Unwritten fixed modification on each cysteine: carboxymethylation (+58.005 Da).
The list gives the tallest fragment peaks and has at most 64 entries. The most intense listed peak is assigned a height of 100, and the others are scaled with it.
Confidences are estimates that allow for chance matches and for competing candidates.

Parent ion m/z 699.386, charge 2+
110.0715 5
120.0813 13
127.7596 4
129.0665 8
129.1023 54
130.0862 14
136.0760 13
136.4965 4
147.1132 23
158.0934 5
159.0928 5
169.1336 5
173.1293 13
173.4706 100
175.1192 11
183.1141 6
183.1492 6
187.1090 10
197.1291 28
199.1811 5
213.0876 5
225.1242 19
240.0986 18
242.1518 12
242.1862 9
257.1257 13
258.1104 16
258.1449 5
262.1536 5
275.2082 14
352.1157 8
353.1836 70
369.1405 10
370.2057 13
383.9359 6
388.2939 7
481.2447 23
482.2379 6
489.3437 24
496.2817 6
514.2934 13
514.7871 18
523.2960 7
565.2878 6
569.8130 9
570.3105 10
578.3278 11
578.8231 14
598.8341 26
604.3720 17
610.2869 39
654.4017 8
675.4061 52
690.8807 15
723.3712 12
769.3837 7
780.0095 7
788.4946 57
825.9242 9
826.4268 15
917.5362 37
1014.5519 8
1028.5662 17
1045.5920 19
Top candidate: (-17.03)-QLQQELADTLKK
ID confidence: very strong
Alternatives: none
Formula: C61H104N16O21
Intensity explained: 64%
Cleavages seen: 10 of 11
Precursor neutral mass: 1396.757 Da
Assignments:
mz,ion
147.1132,y1
275.2082,y2
388.2939,y3
489.3437,y4
604.3720,y5
675.4061,y6
788.4946,y7
917.5362,y8
1045.5920,y9
523.2960,y9²⁺
225.1242,b2
353.1836,b3
481.2447,b4
610.2869,b5
723.3712,b6
129.1023,y1-H2O
130.0862,y1-NH3
1028.5662,y9-NH3
514.2934,y9-H2O²⁺
514.7871,y9-NH3²⁺
578.3278,y10-H2O²⁺
578.8231,y10-NH3²⁺
197.1291,a2
690.8807,precursor-NH3²⁺
240.0986,int(QE-H2O)
242.1518,int(LQ)
242.1862,int(LK)
257.1257,int(QQ)
258.1104,int(QE)

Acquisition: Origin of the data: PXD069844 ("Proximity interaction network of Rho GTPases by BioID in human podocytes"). Sample origin: Homo sapiens. Experimental condition: material: immortalized podocytes, streptavidin pulldown; treatment: BioID bait Cdc42; genotype: wild type. The protein sample was treated with trypsin for digestion. Spectra from Orbitrap Fusion.